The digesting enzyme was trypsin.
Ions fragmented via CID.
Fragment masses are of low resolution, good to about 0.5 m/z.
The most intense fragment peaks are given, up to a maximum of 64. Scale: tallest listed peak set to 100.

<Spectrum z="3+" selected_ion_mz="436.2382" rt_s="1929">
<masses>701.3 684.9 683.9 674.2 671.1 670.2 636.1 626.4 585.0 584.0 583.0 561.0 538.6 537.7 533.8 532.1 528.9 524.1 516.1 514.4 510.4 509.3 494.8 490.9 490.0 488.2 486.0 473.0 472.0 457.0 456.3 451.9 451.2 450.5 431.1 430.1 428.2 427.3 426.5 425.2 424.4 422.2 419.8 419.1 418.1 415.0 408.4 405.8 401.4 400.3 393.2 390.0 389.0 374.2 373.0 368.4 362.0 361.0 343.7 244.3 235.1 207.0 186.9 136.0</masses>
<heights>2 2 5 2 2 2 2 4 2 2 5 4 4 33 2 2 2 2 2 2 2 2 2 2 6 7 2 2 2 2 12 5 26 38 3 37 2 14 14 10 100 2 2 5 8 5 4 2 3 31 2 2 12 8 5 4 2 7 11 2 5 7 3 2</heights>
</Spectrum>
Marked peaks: y6²⁺ = 343.7 | y10³⁺ = 374.2 | b4-H2O = 389.0 | b4-H2O isotope = 390.0 | y7²⁺ = 400.3 | b8²⁺ = 424.4 | prec-H2O³⁺ = 430.1 | y8²⁺ = 450.5 | y10²⁺ = 561.0
Proposed peptide: EGGYTLNISKPK
Probability correct: 0.95
Intensity explained: 48%
Residues the ladder does not order: E1-G2, G3-Y4, N7-I8, S9-K12